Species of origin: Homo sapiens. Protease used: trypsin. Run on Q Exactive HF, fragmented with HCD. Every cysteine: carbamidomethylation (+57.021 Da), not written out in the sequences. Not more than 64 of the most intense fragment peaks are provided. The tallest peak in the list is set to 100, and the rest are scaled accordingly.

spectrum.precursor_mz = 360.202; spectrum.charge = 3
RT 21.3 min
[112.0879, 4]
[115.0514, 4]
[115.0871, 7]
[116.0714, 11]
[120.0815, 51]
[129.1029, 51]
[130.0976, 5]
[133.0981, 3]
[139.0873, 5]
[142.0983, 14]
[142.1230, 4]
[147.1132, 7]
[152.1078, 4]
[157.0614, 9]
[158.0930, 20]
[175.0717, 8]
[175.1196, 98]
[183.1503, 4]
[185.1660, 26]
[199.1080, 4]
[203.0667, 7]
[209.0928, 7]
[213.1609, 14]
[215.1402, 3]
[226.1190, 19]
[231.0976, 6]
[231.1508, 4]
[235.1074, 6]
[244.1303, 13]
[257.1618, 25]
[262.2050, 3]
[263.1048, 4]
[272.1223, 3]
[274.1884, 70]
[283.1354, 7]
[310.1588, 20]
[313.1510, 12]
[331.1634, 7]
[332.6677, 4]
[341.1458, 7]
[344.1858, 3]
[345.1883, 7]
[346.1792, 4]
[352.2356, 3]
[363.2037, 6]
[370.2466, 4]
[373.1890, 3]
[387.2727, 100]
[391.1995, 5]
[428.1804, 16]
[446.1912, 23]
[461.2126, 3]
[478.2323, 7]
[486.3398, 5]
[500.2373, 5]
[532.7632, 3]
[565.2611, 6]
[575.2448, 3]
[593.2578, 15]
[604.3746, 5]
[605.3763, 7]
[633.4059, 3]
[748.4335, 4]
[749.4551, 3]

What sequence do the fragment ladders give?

Precursor m/z 360.202, charge 3+, neutral mass 1077.584 Da.

y series, C-terminal end first, starting from the mass of water plus a proton (19.018):
y1 175.1196: +156.1018 = R
y2 274.1884: +99.0688 = V
y3 387.2727: +113.0843 = L/I
y4 486.3398: +99.0671 = V
y5 633.4059: +147.0661 = F
y6 748.4335: +115.0276 = D
From the last y ion up to MH+: 330.16 = an unassigned stretch

Stepping through the b ions from the N-terminus, beginning from a proton (1.007):
b2 203.0667: +202.0594 = possibly A + M, or D + S (order not shown)
b3 331.1634: +128.0967 = K
b4 446.1912: +115.0278 = D
b5 593.2578: +147.0666 = F

Together the steps give [gap 202.0594]KDFVLVR, with each open stretch written as its mass. Leu and Ile weigh the same, so both are written L.

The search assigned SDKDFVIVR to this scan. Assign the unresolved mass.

202.0594 Da is SD, whose residues add up to 202.059.
Calculated mass 1077.582 Da; observed 1077.584 Da.

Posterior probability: 99%
Peak identities: 387.2727 = y3, 175.1196 = y1, 274.1884 = y2, 120.0815 = immonium F, 185.1660 = internal-VI-CO, 257.1618 = y2-NH3, 446.1912 = b4, 158.0930 = y1-NH3, 428.1804 = b4-H2O, 593.2578 = b5, 213.1609 = internal-VI, 244.1303 = internal-DK, 313.1510 = b3-H2O, 175.0717 = a2, 203.0667 = b2, 331.1634 = b3, 565.2611 = a5, 235.1074 = internal-DF-CO, 486.3398 = y4, 391.1995 = internal-KDF, 748.4335 = y6, 263.1048 = internal-DF, 370.2466 = y3-NH3, 112.0879 = immonium R-NH3, 633.4059 = y5, 575.2448 = b5-H2O